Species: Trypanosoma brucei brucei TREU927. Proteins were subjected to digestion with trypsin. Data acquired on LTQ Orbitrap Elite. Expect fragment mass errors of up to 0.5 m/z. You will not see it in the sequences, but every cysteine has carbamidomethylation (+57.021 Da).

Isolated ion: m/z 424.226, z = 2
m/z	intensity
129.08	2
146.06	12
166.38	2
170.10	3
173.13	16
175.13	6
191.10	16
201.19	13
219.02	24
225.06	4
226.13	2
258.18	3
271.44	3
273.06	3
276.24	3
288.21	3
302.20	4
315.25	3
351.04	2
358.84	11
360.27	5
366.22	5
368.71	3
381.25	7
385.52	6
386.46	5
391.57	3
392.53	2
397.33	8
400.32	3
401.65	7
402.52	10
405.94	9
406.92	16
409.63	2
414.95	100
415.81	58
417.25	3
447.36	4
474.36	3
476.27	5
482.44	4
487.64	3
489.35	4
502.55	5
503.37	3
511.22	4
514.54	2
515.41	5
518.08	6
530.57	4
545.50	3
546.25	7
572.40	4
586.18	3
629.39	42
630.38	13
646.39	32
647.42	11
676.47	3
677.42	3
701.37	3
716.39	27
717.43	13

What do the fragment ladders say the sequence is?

The precursor, m/z 424.226 with charge state 2+, has neutral mass 846.437 Da.

y ions in order from the C-terminus, measured from water plus a proton (19.018):
y1 175.13: +156.11 = R
y2 288.21: +113.08 = L/I
y 515.41: +227.20 = a gap that may be A + R, or K/Q + V, or L/I + N (this step gives no order)
y 572.40: +56.99 = G
y 629.39: +56.99 = G
y 716.39: +87.00 = S
The whole peptide (MH+) lies 131.05 above the last y ion, matching M

b series, N-terminal residue first, counted from a proton (1.007):
b2 219.02: +218.01 = a gap that may be A + F, or A + M(+15.99), or M + S (this step gives no order)
b3 276.24: +57.22 = G

These steps get as far as MSGG<gap 227.20>LR, leaving the gaps open. Read L as L or I.

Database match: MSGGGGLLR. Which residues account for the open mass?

The gap of 227.20 is GGL, calculated 227.127.
Peptide mass: 846.438 Da (calculated).

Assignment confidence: secure
Peak identities: 175.13 = y1, 191.10 = a2, 201.19 = b2-H2O, 219.02 = b2, 276.24 = b3, 288.21 = y2, 358.84 = y8++, 414.95 = precursor-H2O++, 515.41 = y5, 572.40 = y6, 629.39 = y7, 630.38 = y7 iso1, 716.39 = y8, 717.43 = y8 iso1